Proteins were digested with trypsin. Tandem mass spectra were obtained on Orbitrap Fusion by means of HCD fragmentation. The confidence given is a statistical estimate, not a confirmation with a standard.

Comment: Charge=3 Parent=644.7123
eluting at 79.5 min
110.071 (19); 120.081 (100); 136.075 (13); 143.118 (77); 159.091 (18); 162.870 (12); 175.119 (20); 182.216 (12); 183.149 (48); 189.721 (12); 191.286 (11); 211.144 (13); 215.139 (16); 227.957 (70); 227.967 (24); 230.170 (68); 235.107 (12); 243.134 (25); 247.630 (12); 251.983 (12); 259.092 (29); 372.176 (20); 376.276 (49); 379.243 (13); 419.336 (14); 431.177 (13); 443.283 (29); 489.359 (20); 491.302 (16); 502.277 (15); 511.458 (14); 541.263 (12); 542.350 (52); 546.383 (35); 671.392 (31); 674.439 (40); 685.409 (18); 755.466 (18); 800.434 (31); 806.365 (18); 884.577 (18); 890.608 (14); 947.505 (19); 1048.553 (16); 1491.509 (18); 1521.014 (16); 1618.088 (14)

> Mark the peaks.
{"imm F": 120.08, "cleaved tag": 230.17, "y1": 376.28, "b2": 443.28, "y2": 489.36, "b3": 542.35, "y3": 546.38, "b4": 671.39, "y4": 674.44, "b5": 800.43, "y6": 884.58, "b6": 947.51, "b7": 1048.55}

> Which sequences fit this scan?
{"[+229.1629]-NVVEEFTPIQGLK[+229.1629]": "99%"}

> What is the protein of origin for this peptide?
Mediator of RNA polymerase II transcription subunit 14 (MED14, Q9W0P8), residues 977 to 989.

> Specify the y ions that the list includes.
y1, y2, y3, y4 and y6.

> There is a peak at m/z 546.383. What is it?
For m/z 546.383, the assignment is y3: the last 3 residues (GLK), charge 1+.